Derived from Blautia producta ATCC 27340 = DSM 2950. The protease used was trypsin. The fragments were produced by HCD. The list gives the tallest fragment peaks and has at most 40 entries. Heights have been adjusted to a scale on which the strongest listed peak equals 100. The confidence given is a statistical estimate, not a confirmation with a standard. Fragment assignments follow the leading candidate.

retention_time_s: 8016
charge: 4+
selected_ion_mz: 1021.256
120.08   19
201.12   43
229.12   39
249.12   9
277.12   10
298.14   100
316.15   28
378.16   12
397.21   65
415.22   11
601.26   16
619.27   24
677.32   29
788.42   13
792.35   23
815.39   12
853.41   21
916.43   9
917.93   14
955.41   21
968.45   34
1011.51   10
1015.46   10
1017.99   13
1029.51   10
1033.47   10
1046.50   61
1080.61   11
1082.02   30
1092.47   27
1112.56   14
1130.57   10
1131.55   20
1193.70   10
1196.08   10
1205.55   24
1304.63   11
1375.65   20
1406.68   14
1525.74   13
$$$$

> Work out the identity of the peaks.
298.14 b3-18
397.21 b4-18
1046.50 y20(2+)
201.12 a2
229.12 b2
968.45 y18(2+)
1082.02 y21(2+)
677.32 y6
316.15 b3
1092.47 y9
619.27 internal PDGTTF
1205.55 y10
792.35 y7
955.41 y8
853.41 y16(2+)
1131.55 y22(2+)
1375.65 y12
120.08 Imm-F
917.93 y17(2+)
1017.99 y19(2+)
378.16 internal TFE
1304.63 y11
415.22 b4
277.12 internal FE
1033.47 b10
1015.46 b10-18
1196.08 y23(2+)
249.12 internal TF

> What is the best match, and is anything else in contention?
DISVPDGTTFPVTITFEVAGVTEGSSVAVLHYN[+0.9840]GSAWEK
Confidence in the match: secure

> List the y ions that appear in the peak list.
y6, y7, y8, y9, y10, y11, y12, y16, y17, y18, y19, y20, y21, y22 and y23.